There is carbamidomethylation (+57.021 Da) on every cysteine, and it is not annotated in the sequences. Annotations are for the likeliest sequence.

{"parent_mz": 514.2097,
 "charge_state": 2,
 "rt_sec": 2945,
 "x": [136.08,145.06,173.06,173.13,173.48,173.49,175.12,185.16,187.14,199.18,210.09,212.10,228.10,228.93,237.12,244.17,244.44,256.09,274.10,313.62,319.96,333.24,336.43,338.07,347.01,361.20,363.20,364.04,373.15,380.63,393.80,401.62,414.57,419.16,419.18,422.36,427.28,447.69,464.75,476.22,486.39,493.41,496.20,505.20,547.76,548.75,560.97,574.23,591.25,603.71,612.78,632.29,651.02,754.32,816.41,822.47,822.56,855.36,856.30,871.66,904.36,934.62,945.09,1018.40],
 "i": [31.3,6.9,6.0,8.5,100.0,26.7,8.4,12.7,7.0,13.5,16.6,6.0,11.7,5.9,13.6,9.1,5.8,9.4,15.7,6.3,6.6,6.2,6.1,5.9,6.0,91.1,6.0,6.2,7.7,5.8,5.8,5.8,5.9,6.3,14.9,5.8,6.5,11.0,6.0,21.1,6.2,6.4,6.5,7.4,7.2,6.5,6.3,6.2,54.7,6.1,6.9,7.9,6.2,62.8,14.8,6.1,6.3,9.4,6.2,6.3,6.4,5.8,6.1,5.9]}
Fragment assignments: 175.12 (y1 +R); 361.20 (y2 +W); 476.22 (y3 +D); 591.25 (y4 +D); 754.32 (y5 +Y); 855.36 (y6 +T); 173.06 (b2 +DG); 274.10 (b3 +T); 574.23 (y4-NH3); 419.18 (y6-H2O^2); 447.69 (y7-H2O^2); 256.09 (b3-H2O); 419.16 (b4-H2O); 145.06 (a2); 505.20 (p-H2O^2); 136.08 (Y immonium)
Match: DGTYDDWR (prob. 99%)
Error: +0.5 ppm | Intensity explained: 44% | Backbone bonds with an ion: 6 of 7 | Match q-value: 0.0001 | Organism: Chlamydomonas reinhardtii | Order not fixed by the main ion series: D1-G2

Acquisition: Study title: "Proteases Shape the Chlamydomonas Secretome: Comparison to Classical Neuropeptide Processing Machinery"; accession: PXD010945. The sample comes from Chlamydomonas reinhardtii. Sample conditions: material: soluble secretome of mating gametes; extract: SDS-PAGE gel slice, tryptic digest. The protease used was trypsin. Instrument and fragmentation method: Orbitrap Fusion, HCD.